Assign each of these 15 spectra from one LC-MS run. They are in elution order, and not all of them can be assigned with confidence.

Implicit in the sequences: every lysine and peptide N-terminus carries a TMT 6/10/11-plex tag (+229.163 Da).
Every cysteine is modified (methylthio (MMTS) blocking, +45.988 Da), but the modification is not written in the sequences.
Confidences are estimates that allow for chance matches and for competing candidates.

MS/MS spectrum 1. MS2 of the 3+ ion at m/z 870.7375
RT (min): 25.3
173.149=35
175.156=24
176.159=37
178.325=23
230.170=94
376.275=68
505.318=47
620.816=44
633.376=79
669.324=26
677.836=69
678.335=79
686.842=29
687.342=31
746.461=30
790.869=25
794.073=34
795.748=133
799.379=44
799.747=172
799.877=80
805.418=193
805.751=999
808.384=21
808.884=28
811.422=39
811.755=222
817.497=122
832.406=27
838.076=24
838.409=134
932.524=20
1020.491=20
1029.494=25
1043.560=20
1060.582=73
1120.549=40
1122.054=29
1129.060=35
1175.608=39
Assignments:
376.275: y1 +K
505.318: y2 +E
633.376: y3 +Q
746.461: y4 +I
817.497: y5 +A
932.524: y6 +D
1060.582: y7 +Q
1175.608: y8 +D
1043.560: y7-NH3
838.076: precursor-H3PO4+++
230.170: tag ion
Top hit: S(ph)RSSS(ph)RAEANDQDAIQEK
Confidence: very weak
Close rivals: S(ph)RSS(ph)SRAEANDQDAIQEK [very weak]; S(ph)RS(ph)SSRAEANDQDAIQEK [very weak]; SRS(ph)SS(ph)RAEANDQDAIQEK [very weak]
The peaks do not settle the modification site.
Measured neutral mass: 2609.191 Da

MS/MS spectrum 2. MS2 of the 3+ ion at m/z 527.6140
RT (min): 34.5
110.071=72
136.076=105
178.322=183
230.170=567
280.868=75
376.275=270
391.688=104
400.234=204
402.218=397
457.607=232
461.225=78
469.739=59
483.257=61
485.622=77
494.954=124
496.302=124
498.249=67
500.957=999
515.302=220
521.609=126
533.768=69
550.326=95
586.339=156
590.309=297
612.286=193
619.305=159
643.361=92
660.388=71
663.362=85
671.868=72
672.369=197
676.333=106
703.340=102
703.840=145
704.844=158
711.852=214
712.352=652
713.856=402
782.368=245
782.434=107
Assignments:
376.275: y1 +K
619.305: y2 +Y(ph)
782.368: y3 +Y
391.688: y3++
469.739: y4++ +R
498.249: y5++ +G
533.768: y6++ +A
590.309: y7++ +L
402.218: b2 +GD
515.302: b3 +L
586.339: b4 +A
643.361: b5 +G
400.234: b6++ +R
461.225: y4-NH3++
782.434: b6-NH3
494.954: precursor-H3PO4+++
521.609: precursor-H2O+++
136.076: Imm-Y
230.170: tag ion
Top hit: GDLAGRYY(ph)K
Confidence: very strong
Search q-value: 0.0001 | Measured neutral mass: 1579.820 Da

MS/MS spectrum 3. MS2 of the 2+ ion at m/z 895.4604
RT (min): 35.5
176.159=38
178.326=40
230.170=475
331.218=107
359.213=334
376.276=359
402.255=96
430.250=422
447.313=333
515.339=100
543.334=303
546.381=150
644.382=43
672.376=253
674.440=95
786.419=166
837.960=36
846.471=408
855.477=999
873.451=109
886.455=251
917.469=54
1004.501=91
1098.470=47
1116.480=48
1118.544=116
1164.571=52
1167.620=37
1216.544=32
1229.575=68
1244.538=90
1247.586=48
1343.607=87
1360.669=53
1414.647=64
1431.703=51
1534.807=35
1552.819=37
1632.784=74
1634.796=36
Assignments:
376.276: y1 +K
447.313: y2 +A
546.381: y3 +V
674.440: y4 +Q
917.469: y5 +Y(ph)
1004.501: y6 +S
1118.544: y7 +N
1247.586: y8 +E
1360.669: y9 +I
1431.703: y10 +A
359.213: b1 +E
430.250: b2 +A
543.334: b3 +I
672.376: b4 +E
786.419: b5 +N
873.451: b6 +S
1116.480: b7 +Y(ph)
1244.538: b8 +Q
1343.607: b9 +V
1414.647: b10 +A
1229.575: y8-H2O
1098.470: b7-H2O
331.218: a1
402.255: a2
515.339: a3
644.382: a4
1216.544: a8
846.471: precursor-H3PO4++
886.455: precursor-H2O++
230.170: tag ion
Top hit: EAIENSY(ph)QVAK
Confidence: very strong
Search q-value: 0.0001 | Measured neutral mass: 1788.906 Da

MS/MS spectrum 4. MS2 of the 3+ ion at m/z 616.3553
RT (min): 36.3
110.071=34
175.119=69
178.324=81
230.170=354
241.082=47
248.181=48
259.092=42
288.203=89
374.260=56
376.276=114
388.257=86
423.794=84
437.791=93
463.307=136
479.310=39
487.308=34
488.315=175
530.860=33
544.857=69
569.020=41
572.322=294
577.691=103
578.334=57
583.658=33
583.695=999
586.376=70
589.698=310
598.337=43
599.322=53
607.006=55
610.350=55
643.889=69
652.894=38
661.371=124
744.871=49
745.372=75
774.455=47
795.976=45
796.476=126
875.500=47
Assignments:
376.276: y1 +K
463.307: y2 +S
578.334: y3 +D
388.257: b3++ +KST
437.791: b4++ +V
488.315: b5++ +T
544.857: b6++ +I
661.371: y4-H3PO4
774.455: y5-H3PO4
875.500: y6-H3PO4
479.310: b5-H2O++
586.376: b7-H3PO4++
643.889: b8-H3PO4++
583.695: precursor-H3PO4+++
610.350: precursor-H2O+++
230.170: tag ion
Top hit: KSTVTIT(ph)DSK
Confidence: very strong
Measured neutral mass: 1846.044 Da

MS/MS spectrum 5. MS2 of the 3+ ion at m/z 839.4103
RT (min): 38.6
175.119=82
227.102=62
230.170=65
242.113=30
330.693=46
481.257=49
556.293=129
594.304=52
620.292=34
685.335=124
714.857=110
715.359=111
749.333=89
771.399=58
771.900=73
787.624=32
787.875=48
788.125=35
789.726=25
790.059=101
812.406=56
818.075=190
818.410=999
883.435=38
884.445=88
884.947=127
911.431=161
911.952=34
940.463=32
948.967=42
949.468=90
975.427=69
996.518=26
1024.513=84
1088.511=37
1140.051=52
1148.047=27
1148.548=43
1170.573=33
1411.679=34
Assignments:
175.119: y1 +R
330.693: y5++
481.257: y8++ +ATE
594.304: y10++ +PE
714.857: y13++ +PGS
771.399: y14++ +L
884.445: y16++ +PE
948.967: y17++ +E
620.292: b3 +M(ox)QD
749.333: b4 +E
975.427: b6 +PE
1088.511: b7 +L
1170.573: y10-NH3
1411.679: y13-NH3
940.463: y17-NH3++
556.293: b3-CH4SO
685.335: b4-CH4SO
911.431: b6-CH4SO
1024.513: b7-CH4SO
818.075: precursor-CH4SO+++
242.113: int PGS
230.170: tag ion
715.359: y13++ isotope
771.900: y14++ isotope
884.947: y16++ isotope
949.468: y17++ isotope
Top hit: M(ox)QDEPELPGSPEATETRVER
Confidence: strong
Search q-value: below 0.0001 | Measured neutral mass: 2515.209 Da

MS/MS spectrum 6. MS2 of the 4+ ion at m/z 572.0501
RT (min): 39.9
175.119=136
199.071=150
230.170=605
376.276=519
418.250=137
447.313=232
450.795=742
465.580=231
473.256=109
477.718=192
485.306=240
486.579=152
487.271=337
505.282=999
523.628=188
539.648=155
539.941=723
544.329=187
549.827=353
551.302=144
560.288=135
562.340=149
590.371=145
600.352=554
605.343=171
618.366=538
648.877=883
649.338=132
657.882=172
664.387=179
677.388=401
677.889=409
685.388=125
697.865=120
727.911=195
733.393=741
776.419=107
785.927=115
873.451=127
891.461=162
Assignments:
175.119: y1 +R
450.795: y6++
649.338: y9++ +TES(ph)
697.865: y10++ +P
465.580: y10+++
418.250: b2 +ST
505.282: b3 +S
618.366: b4 +I
733.393: b5 +D
891.461: b7 +TG
485.306: y7-H3PO4++
549.827: y8-H3PO4++
648.877: y10-H3PO4++
677.388: y11-H3PO4++
727.911: y12-H3PO4++
487.271: b3-H2O
600.352: b4-H2O
873.451: b7-H2O
590.371: a4
230.170: tag ion
677.889: y11-H3PO4++ isotope
Top hit: STSIDTGPTES(ph)PASLKR
Confidence: strong
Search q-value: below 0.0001 | Measured neutral mass: 2284.171 Da

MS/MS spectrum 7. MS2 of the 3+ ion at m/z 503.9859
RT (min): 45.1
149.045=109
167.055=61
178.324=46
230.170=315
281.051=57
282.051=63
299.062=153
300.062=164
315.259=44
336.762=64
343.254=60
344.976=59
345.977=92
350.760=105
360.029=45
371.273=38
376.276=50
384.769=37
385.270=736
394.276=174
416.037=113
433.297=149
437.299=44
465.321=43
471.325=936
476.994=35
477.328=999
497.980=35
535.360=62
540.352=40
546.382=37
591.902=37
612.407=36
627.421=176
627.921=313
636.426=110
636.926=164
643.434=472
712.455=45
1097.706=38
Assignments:
376.276: y1 +K
433.297: y2 +G
546.382: y3 +L
643.434: y4 +P
343.254: b1 +L
350.760: b2++ +K
712.455: y5-H3PO4
535.360: y6-H3PO4++
385.270: b3-H3PO4++
315.259: a1
471.325: precursor-H3PO4+++
497.980: precursor-H2O+++
230.170: tag ion
Top hit: LKS(ph)PLGK
Confidence: very strong
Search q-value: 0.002 | Measured neutral mass: 1508.936 Da

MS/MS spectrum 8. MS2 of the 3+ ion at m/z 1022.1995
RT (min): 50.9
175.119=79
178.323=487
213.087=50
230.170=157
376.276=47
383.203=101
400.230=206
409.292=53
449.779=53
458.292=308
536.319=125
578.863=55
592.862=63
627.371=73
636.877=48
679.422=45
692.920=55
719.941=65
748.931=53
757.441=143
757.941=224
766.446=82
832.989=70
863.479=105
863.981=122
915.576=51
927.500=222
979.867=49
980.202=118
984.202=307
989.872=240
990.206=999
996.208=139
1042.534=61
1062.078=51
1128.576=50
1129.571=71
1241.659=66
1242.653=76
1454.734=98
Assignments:
175.119: y1 +R
400.230: y3 +PQ
927.500: y9
1128.576: y11 +SN
1241.659: y12 +L
915.576: b4
458.292: b4++
383.203: y3-NH3
449.779: b4-NH3++
536.319: b6-H3PO4++
592.862: b7-H3PO4++
692.920: b9-H3PO4++
757.441: b10-H3PO4++
863.479: b12-H3PO4++
230.170: tag ion
757.941: b10-H3PO4++ isotope
863.981: b12-H3PO4++ isotope
1129.571: y11 isotope
1242.653: y12 isotope
Top hit: RGKDSS(ph)ISLEPDLSNGGSNIVPQR
Confidence: weak
Close rivals: RGKDS(ph)SISLEPDLSNGGSNIVPQR [very weak]
The peaks do not settle the modification site.
Measured neutral mass: 3063.577 Da

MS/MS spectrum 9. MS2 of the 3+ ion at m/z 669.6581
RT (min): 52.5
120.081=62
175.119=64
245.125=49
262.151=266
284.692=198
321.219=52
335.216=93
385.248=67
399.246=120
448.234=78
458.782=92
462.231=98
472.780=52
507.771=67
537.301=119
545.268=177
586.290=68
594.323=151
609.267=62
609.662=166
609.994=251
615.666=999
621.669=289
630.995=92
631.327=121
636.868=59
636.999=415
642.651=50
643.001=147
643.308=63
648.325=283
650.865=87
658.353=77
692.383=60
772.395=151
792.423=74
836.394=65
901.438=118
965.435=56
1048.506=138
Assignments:
175.119: y1 +R
262.151: y2 +S
462.231: y4 +AE
609.267: y5 +M(ox)
836.394: y7 +NL
965.435: y8 +E
448.234: b5++
586.290: b7++ +FE
643.308: b8++ +N
245.125: y2-NH3
545.268: y5-CH4SO
658.353: y6-CH4SO
772.395: y7-CH4SO
901.438: y8-CH4SO
1048.506: y9-CH4SO
284.692: b3-H3PO4++
335.216: b4-H3PO4++
399.246: b5-H3PO4++
472.780: b6-H3PO4++
537.301: b7-H3PO4++
594.323: b8-H3PO4++
650.865: b9-H3PO4++
636.999: precursor-H3PO4+++
648.325: precursor-CH4SO+++
120.081: Imm-F
Top hit: RLS(ph)TQFENLM(ox)AESR
Confidence: strong
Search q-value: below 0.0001 | Measured neutral mass: 2005.952 Da

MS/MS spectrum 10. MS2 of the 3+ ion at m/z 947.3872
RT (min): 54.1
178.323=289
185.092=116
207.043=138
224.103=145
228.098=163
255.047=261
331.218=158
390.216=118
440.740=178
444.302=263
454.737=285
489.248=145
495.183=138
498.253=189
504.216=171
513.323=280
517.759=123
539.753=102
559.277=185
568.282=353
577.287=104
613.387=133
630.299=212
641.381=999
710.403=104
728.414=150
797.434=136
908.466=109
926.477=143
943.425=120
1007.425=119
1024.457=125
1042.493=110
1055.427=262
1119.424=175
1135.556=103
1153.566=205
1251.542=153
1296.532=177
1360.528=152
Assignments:
255.047: y2 +SC
1119.424: y10
1360.528: y13 +PSG
331.218: b1 +T
444.302: b2 +L
1055.427: y10-CH4SO
1296.532: y13-CH4SO
513.323: b3-H3PO4
641.381: b4-H3PO4
728.414: b5-H3PO4
1024.457: b7-H3PO4
Top hit: TLS(ph)QSS(ph)ESGTLPSGPPGHTM(ox)EVSC
Confidence: weak
Close rivals: TLS(ph)QSSES(ph)GTLPSGPPGHTM(ox)EVSC [very weak]; TLS(ph)QSSESGT(ph)LPSGPPGHTM(ox)EVSC [very weak]
The peaks do not settle the modification site.
Measured neutral mass: 2839.140 Da

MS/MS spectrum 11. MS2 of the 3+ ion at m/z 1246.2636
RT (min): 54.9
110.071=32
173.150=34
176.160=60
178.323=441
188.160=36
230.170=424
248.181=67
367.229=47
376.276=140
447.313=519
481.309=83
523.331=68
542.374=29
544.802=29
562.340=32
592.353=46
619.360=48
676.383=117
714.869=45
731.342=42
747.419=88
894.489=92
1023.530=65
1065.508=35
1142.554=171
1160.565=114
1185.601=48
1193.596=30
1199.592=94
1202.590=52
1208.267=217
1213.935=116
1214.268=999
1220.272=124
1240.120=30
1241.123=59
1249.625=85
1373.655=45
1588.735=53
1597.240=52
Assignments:
376.276: y1 +K
447.313: y2 +A
562.340: y3 +D
619.360: y4 +G
676.383: y5 +G
747.419: y6 +A
894.489: y7 +F
1023.530: y8 +E
367.229: b1 +H
523.331: b2 +R
1160.565: b8
1240.120: y22-H3PO4++
592.353: b3-H2O
1142.554: b8-H2O
110.071: Imm-H
230.170: tag ion
Top hit: HRSNSFSDEREFSAPST(ph)PTGTLEFAGGDAK
Confidence: very weak
Close rivals: HRSNSFSDEREFSAPS(ph)TPTGTLEFAGGDAK [very weak]; HRSNSFSDEREFS(ph)APSTPTGTLEFAGGDAK [very weak]; HRSNSFSDEREFSAPSTPTGT(ph)LEFAGGDAK [very weak]
The peaks do not settle the modification site.
Measured neutral mass: 3735.769 Da

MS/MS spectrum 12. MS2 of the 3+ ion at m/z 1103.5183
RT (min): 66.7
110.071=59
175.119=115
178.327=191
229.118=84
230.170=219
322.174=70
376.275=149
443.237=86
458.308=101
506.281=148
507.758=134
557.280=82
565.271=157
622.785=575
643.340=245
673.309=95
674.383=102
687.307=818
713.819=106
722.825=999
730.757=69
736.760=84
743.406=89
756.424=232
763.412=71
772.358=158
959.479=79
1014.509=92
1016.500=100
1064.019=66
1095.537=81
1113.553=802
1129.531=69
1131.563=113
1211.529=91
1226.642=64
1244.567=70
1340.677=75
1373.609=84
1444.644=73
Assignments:
175.119: y1 +R
458.308: y4 +AIV
674.383: y6 +SE
1211.529: y11
506.281: b2 +FE
643.340: b3 +H
322.174: b3++
756.424: b4 +I
443.237: b5++ +E
1014.509: b6 +E
507.758: b6++
1129.531: b7 +D
565.271: b7++
1244.567: b8 +D
622.785: b8++
1373.609: b9 +E
687.307: b9++
1444.644: b10 +A
722.825: b10++
772.358: b11++ +V
743.406: y7-H3PO4
959.479: y9-H3PO4
1016.500: y10-H3PO4
1113.553: y11-H3PO4
557.280: y11-H3PO4++
1226.642: y12-H3PO4
1340.677: y13-H3PO4
713.819: b10-H2O++
229.118: int VE
110.071: Imm-H
230.170: tag ion
Top hit: FEHIEEDDEAVVEVNIPGSES(ph)SEAIVR
Confidence: strong
Close rivals: FEHIEEDDEAVVEVNIPGS(ph)ESSEAIVR [very weak]
The peaks do not settle the modification site.
Measured neutral mass: 3307.533 Da

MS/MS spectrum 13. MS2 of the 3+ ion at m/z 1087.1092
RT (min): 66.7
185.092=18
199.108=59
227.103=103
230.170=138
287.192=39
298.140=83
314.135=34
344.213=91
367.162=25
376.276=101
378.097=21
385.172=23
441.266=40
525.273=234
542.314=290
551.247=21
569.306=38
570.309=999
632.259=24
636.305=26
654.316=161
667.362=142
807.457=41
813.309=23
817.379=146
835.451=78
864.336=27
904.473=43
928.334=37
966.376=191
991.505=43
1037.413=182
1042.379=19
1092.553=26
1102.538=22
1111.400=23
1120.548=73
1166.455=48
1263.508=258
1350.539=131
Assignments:
376.276: y1 +K
525.273: y2 +C
654.316: y3 +E
817.379: y4 +Y
966.376: y5 +C
1037.413: y6 +A
1166.455: y7 +E
1263.508: y8 +P
632.259: y8++
1350.539: y9 +S
287.192: b1 +G
344.213: b2 +G
441.266: b3 +P
570.309: b4 +E
667.362: b5 +P
835.451: b7 +PA
636.305: y3-H2O
904.473: b8-H3PO4
991.505: b9-H3PO4
1120.548: b10-H3PO4
542.314: a4
807.457: a7
185.092: int SP
199.108: int PE-CO
227.103: int PE
298.140: int PEA
314.135: int SPE
378.097: int M(ox)DD
385.172: int SPEA
230.170: tag ion
Top hit: GGPEPPAS(ph)SEM(ox)DDNSLSPEACYECK
Confidence: weak
Close rivals: GGPEPPASS(ph)EM(ox)DDNSLSPEACYECK [very weak]; GGPEPPASSEM(ox)DDNS(ph)LSPEACYECK [very weak]
The peaks do not settle the modification site.
Measured neutral mass: 3258.306 Da

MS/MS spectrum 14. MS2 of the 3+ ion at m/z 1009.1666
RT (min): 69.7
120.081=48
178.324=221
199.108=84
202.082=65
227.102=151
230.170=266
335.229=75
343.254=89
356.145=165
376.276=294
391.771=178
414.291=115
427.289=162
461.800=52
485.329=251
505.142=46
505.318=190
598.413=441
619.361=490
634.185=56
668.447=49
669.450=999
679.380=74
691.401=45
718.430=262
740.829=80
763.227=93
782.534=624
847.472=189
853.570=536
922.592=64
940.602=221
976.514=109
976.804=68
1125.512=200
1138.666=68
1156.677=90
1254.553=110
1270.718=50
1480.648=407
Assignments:
376.276: y1 +K
505.318: y2 +E
619.361: y3 +N
718.430: y4 +V
847.472: y5 +E
976.514: y6 +E
1125.512: y7 +C
1254.553: y8 +E
1480.648: y10 +PE
740.829: y10++
343.254: b1 +L
414.291: b2 +A
485.329: b3 +A
598.413: b4 +L
669.450: b5 +A
782.534: b6 +L
853.570: b7 +A
940.602: b8 +S
1156.677: b10 +SE
1270.718: b11 +N
922.592: b8-H2O
1138.666: b10-H2O
199.108: int TP
202.082: int NS
227.102: int PE
356.145: int PEE
505.142: int PEEC
634.185: int PEECE
763.227: int PEECEE
230.170: tag ion
Top hit: LAALALASSENSSTPEECEEVNEK
Confidence: very strong
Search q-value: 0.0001 | Measured neutral mass: 3024.478 Da

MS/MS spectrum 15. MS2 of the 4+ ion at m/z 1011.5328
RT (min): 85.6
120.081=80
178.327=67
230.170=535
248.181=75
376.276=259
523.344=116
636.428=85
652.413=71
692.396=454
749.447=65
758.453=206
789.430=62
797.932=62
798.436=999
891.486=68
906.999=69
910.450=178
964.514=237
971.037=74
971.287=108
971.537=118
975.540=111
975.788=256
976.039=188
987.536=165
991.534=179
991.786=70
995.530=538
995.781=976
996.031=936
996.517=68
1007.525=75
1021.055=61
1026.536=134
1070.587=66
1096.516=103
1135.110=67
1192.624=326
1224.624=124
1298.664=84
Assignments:
376.276: y1 +K
523.344: y2 +F
636.428: y3 +I
1026.536: y5 +FY(ph)
692.396: y6++ +K
798.436: y8++ +PD
996.517: b13++
1224.624: b17++
789.430: y8-H2O++
910.450: b6-CH4SO
1096.516: b8-CH4SO
995.530: precursor-CH4SO++++
120.081: Imm-F
230.170: tag ion
995.781: precursor-CH4SO++++ isotope
996.031: precursor-CH4SO++++ 2nd isotope
Top hit: M(ox)TFFSDGELVFKDIVEDPDKFY(ph)IFK
Confidence: strong
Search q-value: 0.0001 | Measured neutral mass: 4042.102 Da

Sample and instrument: Source species: Mus musculus. Recorded for this sample: strain: C57BL/6J; material: quadriceps muscle; extract: TiO2 phosphopeptide enrichment (acetyl-lysine flow-through); sex: male; mixed groups: young, aged, aged + Corylin, pooled reference. Proteolysis was carried out with trypsin. MS used: Orbitrap Fusion Lumos.